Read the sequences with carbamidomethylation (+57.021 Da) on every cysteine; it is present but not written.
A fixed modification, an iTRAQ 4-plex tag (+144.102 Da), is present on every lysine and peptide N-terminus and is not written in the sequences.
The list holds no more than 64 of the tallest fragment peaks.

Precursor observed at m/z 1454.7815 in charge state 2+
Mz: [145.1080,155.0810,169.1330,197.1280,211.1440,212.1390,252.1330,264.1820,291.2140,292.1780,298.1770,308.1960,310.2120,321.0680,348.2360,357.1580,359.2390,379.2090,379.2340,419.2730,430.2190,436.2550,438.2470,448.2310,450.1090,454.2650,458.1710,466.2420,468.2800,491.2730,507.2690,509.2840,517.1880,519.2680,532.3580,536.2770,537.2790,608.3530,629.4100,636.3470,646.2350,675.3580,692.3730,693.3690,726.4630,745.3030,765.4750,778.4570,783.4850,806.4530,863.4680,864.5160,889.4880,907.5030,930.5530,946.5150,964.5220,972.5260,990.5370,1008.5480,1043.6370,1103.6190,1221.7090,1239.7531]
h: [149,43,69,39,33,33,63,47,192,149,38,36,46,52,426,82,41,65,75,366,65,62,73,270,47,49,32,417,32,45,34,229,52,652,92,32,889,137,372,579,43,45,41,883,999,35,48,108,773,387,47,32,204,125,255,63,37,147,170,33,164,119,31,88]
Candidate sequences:
1) FSSAVGLTTIVECCPVLFGPPLAGK	very high
Precursor error: +0.1 ppm; Explained intensity: 92%; Bonds covered: 19 of 24; From protein: Monocarboxylate transporter 2 (Slc16a7, O70451); Position in protein: 370-394; Organism: Mus musculus; Measured neutral mass: 2907.548 Da; Order not fixed by the main ion series: I10-C14, P15-V16
Peak annotations:
145.1080: cleaved tag
155.0810: internal-GP
169.1330: internal-PV-CO
197.1280: internal-PV
211.1440: internal-PL
252.1330: internal-GPP
264.1820: a1
291.2140: y1
292.1780: b1
308.1960: internal-PPL
310.2120: internal-PVL
321.0680: internal-CC
348.2360: y2
357.1580: internal-CPV
379.2090: b2
379.2340: internal-PPLA
419.2730: y3
436.2550: internal-PPLAG
438.2470: a3
448.2310: b3-H2O
450.1090: internal-ECC
466.2420: b3
509.2840: a4
517.1880: internal-CCPV
519.2680: b4-H2O
532.3580: y4
537.2790: b4
608.3530: a5
629.4100: y5
636.3470: b5
675.3580: b6-H2O
693.3690: b6
726.4630: y6
778.4570: a7
783.4850: y7
806.4530: b7
889.4880: b8-H2O
907.5030: b8
930.5530: y8
990.5370: b9-H2O
1008.5480: b9
1043.6370: y9
1103.6190: b10-H2O
1239.7531: y11

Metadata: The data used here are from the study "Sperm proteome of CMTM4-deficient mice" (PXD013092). The analysed material came from Mus musculus. The sample: material: sperm; itraq mix: Cmtm4 knockout and wild type. The digestion used trypsin. The instrument used was Q Exactive.